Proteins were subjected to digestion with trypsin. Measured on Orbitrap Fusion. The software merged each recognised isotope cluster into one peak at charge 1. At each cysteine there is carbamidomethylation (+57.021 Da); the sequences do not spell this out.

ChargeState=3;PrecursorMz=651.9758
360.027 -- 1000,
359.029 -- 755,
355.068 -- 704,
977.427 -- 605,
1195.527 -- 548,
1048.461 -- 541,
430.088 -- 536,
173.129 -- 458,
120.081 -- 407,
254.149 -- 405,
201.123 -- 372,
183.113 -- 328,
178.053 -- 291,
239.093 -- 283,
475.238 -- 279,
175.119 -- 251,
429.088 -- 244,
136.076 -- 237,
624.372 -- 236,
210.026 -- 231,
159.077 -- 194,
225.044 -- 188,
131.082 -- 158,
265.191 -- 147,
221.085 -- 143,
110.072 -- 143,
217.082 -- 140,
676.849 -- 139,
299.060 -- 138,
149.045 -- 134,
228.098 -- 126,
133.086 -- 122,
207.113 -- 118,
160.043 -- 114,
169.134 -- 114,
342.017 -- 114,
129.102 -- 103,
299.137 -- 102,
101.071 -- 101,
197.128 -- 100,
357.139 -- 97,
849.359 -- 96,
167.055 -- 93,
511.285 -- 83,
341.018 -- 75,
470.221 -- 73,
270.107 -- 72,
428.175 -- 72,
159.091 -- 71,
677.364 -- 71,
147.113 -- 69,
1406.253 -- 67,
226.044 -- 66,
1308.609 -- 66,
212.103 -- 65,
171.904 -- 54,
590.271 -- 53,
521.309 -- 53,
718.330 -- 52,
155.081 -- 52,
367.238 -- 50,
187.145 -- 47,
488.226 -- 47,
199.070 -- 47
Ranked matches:
#1 LSASASEIFAGAMQDYHR | 99%
Chemical formula: C84H128N24O28S
Monoisotopic mass: 1952.9051 Da
Matched intensity: 38%
Bonds covered: 10 of 17
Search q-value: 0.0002
Observed mass: 1952.906 Da
Explained peaks:
101.071  immonium Q
110.072  immonium H
120.081  immonium F
136.076  immonium Y
173.129  a(2)
175.119  y(1)
183.113  b(2)-H2O
201.123  b(2)
254.149  b(3)-H2O
475.238  y(3)
590.271  y(4)
718.330  y(5)
849.359  y(6)
977.427  y(8)
1048.461  y(9)
1195.527  y(10)
1308.609  y(11)